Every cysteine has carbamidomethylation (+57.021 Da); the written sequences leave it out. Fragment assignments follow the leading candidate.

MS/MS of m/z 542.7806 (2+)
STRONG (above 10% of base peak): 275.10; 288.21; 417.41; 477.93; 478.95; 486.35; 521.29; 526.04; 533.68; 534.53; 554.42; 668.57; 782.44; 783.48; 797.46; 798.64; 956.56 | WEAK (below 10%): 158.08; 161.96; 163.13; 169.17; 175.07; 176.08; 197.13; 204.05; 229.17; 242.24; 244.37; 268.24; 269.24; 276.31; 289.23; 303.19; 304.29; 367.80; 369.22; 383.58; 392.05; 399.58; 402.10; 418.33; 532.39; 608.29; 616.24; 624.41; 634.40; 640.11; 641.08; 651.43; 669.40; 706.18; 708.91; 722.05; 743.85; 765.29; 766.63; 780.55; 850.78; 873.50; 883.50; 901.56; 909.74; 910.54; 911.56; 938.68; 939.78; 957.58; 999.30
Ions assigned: y1 (175.07) | y2 (288.21) | y4 (554.42) | y6 (782.44) | y6^2 (392.05) | b2 (303.19) | b6 (797.46) | b7 (910.54) | b6-NH3 (780.55) | a2 (275.10) | y3 or b3 (417.41) | y5 or b5 (668.57) | precursor-H2O^2 (533.68) | y6+i (783.48) | b6+i (798.64)
Ranking:
- (+26.02)-LYNNHEIR: 0.55
- something else: 0.45
Observed mass: 1083.547 Da

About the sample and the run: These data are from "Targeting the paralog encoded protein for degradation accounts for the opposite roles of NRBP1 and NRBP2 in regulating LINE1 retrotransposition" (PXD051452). Biological source: Homo sapiens. Experimental condition: strain: MCF-7; material: cells; extract: immunoprecipitate, in-gel trypsin digest. The digestion used trypsin. Low-resolution MS/MS; allow 0.5 m/z on fragment masses.